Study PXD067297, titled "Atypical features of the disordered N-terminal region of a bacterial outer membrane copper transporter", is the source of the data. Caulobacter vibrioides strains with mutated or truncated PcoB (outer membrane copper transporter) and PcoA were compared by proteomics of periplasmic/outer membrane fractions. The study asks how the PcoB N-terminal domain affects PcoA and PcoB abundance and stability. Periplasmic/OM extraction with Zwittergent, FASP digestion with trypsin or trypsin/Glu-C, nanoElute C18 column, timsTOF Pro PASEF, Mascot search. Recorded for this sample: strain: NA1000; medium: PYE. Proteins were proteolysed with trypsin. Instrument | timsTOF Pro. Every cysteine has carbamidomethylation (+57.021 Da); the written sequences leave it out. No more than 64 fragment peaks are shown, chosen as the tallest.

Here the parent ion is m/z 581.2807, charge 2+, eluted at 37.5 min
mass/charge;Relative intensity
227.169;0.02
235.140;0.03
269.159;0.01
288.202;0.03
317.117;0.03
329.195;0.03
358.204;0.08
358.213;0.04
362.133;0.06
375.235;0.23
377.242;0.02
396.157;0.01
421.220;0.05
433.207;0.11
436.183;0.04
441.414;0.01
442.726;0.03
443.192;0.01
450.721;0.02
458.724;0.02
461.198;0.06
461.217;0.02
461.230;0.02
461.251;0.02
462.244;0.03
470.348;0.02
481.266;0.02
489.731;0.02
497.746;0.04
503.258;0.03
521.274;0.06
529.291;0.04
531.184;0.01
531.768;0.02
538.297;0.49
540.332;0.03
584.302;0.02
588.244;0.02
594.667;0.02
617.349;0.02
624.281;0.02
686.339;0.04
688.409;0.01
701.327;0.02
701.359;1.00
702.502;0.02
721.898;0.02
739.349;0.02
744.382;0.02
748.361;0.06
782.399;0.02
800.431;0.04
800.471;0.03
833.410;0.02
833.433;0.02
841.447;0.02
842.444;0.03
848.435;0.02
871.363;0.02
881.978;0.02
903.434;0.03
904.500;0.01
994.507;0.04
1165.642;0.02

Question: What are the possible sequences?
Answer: [-17.0265]-QSYVYYSLR - 99%

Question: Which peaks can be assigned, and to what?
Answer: 288.202 is y2+ | 358.204 is y3-NH3+ | 362.133 is b3+ | 375.235 is y3+ | 433.207 is a4+ | 443.192 is b4-H2O+ | 461.198 is b4+ | 521.274 is y4-NH3+ | 538.297 is y4+ | 701.359 is y5+ | 800.431 is y6+

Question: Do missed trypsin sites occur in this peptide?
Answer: None present.